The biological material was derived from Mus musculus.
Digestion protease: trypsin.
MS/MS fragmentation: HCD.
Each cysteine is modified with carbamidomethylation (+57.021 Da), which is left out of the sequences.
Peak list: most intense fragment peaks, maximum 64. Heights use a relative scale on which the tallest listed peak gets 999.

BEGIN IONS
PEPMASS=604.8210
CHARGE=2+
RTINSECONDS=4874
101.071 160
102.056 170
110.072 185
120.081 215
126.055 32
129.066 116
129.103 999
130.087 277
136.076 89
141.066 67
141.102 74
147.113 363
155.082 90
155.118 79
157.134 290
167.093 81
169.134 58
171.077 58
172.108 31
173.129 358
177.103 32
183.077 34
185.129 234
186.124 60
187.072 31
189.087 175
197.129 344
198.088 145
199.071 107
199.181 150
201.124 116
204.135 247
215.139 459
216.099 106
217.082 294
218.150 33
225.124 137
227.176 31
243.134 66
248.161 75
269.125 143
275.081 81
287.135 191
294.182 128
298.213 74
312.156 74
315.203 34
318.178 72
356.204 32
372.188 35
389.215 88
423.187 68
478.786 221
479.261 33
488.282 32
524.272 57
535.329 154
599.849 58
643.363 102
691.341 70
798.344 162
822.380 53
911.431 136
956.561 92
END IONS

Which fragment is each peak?
y1 147.113, y2 294.182, y4 524.272, y6 798.344, y7 911.431, b2 185.129, b3 298.213, y1-H2O 129.103, y1-NH3 130.087, a2 157.134, Imm-E 102.056, Imm-F 120.081

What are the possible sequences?
- ALIICNTEFK (0.99)

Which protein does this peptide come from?
Caspase-4 (Casp4, P70343), residues 134 to 143.

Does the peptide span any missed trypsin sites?
No.

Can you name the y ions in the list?
y1, y2, y4, y6 and y7.